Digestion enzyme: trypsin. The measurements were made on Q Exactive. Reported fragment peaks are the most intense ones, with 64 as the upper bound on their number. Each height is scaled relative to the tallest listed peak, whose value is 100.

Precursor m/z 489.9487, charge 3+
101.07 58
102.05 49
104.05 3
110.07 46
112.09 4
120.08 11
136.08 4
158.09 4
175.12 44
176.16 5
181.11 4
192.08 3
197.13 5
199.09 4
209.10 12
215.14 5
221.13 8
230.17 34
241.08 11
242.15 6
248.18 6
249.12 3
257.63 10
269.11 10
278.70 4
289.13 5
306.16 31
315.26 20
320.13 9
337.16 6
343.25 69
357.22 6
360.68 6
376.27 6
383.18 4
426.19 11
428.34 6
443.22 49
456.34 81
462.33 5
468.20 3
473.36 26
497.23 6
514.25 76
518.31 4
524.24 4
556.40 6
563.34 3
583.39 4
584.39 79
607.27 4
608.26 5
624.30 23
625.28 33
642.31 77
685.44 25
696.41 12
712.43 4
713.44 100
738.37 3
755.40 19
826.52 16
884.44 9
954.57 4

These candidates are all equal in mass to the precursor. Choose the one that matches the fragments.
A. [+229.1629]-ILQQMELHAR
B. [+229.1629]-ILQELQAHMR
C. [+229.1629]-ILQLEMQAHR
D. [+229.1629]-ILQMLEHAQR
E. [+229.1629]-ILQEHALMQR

Selected: B, [+229.1629]-ILQELQAHMR.

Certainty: 0.99
Explained peaks: 101.07 (immonium Q) | 102.05 (immonium E) | 104.05 (immonium M) | 110.07 (immonium H) | 112.09 (immonium R-NH3) | 158.09 (y1-NH3) | 175.12 (y1) | 181.11 (AH-CO internal) | 209.10 (AH internal) | 230.17 (intact tag) | 242.15 (LQ internal) | 257.63 (y4²⁺) | 269.11 (HM internal) | 289.13 (y2-NH3) | 306.16 (y2) | 315.26 (a1) | 337.16 (QAH internal) | 343.25 (b1) | 426.19 (y3-NH3) | 428.34 (a2) | 443.22 (y3) | 456.34 (b2) | 468.20 (QAHM internal) | 497.23 (y4-NH3) | 514.25 (y4) | 556.40 (a3) | 584.39 (b3) | 625.28 (y5-NH3) | 642.31 (y5) | 685.44 (a4) | 696.41 (b4-NH3) | 713.44 (b4) | 738.37 (y6-NH3) | 755.40 (y6) | 826.52 (b5) | 884.44 (y7) | 954.57 (b6)